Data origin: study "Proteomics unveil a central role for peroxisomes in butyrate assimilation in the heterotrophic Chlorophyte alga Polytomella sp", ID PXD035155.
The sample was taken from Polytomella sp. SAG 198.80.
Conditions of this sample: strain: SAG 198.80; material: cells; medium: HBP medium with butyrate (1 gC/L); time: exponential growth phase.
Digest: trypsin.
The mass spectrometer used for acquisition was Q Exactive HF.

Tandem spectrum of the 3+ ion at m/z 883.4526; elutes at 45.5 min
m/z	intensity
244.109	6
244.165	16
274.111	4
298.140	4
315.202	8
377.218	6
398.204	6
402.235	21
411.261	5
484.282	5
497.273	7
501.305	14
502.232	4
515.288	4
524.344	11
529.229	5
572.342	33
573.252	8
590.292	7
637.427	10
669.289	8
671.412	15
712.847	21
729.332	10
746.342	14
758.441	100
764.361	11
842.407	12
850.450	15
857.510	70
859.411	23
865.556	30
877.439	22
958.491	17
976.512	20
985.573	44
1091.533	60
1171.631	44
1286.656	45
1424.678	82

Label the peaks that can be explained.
{"244.165": "y2", "315.202": "y3", "402.235": "y4", "501.305": "y5", "572.342": "y6", "671.412": "y7", "758.441": "y8", "857.510": "y9", "985.573": "y10", "1171.631": "y12", "1286.656": "y13", "590.292": "b6", "764.361": "b8", "877.439": "b9", "976.512": "b10", "1091.533": "b11", "484.282": "y5-17", "746.342": "b8-18", "958.491": "b10-18"}

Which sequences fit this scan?
FSGLANSSIVDISADGEQVSVAVSAPK (99%)

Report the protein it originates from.
Ribosomal eL28/Mak16 domain-containing protein (PPAR00522_LOCUS1073, A0A7S0UR37, Polytomella parva), residues 42 to 68.

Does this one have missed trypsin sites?
Missed sites: 0.

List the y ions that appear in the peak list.
y2, y3, y4, y5, y6, y7, y8, y9, y10, y12 and y13.